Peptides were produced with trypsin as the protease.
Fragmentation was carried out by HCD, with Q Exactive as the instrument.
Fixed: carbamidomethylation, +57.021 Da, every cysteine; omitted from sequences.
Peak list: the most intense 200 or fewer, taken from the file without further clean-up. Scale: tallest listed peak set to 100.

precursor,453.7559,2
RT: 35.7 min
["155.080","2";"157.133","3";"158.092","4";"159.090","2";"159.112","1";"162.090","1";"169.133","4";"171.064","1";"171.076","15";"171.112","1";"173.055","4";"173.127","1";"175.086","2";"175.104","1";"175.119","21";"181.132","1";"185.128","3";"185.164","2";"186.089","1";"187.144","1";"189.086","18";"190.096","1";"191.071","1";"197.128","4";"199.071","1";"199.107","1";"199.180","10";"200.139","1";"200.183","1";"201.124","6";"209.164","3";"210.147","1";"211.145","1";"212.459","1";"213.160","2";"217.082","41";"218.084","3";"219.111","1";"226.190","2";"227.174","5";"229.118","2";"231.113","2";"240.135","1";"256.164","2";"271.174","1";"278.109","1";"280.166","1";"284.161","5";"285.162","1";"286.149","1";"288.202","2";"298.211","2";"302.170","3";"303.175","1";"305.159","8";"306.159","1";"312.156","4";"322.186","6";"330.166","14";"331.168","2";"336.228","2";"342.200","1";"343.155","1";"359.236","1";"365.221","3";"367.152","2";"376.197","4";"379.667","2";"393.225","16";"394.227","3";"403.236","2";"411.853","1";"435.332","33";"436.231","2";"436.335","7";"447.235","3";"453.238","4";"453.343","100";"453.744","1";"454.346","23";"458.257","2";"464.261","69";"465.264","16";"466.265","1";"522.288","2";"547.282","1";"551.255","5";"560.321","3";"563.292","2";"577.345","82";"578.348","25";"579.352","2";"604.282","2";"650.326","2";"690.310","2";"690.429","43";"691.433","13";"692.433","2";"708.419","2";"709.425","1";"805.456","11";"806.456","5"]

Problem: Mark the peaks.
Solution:
175.119: y1
322.186: y2
393.225: y3
464.261: y4
577.345: y5
805.456: y7
403.236: y7++
201.124: b2
330.166: b3
158.092: y1-NH3
305.159: y2-NH3
376.197: y3-NH3
447.235: y4-NH3
560.321: y5-NH3
312.156: b3-H2O
173.127: a2
302.170: a3
157.133: internal-LA-CO
185.128: internal-LA
219.111: internal-AF
229.118: internal-VE
256.164: internal-LAA
342.200: internal-VEL
303.175: a3 13C
306.159: y2-NH3 13C
331.168: b3 13C
394.227: y3 13C
465.264: y4 13C
466.265: y4 13C2
578.348: y5 13C
579.352: y5 13C2
806.456: y7 13C

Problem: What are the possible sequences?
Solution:
#1 TVELAAFR (99%)

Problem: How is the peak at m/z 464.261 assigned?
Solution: m/z 464.261 corresponds to y4, i.e. the last 4 residues (AAFR), charge 1+.

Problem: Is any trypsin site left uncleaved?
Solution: No.

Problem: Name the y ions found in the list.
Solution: y1, y2, y3, y4, y5 and y7.